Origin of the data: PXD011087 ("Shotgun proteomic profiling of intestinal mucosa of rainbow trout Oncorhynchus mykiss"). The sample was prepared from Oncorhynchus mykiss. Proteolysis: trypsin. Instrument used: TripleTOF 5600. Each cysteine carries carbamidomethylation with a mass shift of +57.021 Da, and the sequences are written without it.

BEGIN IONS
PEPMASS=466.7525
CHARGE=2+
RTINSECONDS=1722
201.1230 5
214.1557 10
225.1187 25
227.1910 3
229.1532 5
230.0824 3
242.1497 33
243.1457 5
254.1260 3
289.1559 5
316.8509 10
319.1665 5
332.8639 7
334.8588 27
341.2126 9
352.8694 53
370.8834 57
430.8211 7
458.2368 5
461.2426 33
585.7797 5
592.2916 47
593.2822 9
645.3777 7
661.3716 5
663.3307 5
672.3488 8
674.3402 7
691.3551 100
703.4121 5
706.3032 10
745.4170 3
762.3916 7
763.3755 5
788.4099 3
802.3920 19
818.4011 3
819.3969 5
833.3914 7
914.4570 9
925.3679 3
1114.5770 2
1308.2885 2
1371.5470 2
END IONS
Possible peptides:
1. LQVMATNR - highly likely
Monoisotopic mass: 931.4909 Da | Precursor mass error: -0.5 ppm | Backbone bonds with an ion: 3 of 7 | Neutral mass: 931.490 Da
Labelled peaks: 691.36 y6; 592.29 y5; 461.24 y4; 242.15 b2; 802.39 y7-NH3; 214.16 a2; 341.21 b3; 674.34 y6-NH3; 458.24 parent-NH3^2+